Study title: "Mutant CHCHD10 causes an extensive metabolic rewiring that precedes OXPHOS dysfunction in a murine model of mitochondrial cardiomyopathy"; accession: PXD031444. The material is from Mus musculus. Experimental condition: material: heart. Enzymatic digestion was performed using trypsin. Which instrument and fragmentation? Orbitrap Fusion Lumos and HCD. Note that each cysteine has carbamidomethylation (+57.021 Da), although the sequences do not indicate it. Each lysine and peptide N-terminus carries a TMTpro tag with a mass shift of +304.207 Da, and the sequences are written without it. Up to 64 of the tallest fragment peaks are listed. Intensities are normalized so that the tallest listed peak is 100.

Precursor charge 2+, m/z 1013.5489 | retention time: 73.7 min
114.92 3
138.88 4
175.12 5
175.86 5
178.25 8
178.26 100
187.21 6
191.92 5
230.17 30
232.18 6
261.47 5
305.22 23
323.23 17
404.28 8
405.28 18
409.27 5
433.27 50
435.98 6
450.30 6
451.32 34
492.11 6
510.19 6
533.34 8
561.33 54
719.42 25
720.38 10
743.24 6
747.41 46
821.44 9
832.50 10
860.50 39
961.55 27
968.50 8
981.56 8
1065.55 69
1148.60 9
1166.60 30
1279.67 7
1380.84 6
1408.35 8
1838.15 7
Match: QQWITPFTN(-17.03)GDK (0.70)
Labelled peaks: 305.22 whole tag | 405.28 a1 | 433.27 b1 | 451.32 y1 | 533.34 a2 | 561.33 b2 | 719.42 a3 | 720.38 y4 | 747.41 b3 | 821.44 y5 | 832.50 a4 | 860.50 b4 | 961.55 b5 | 968.50 y6 | 1065.55 y7 | 1148.60 y8-H2O | 1166.60 y8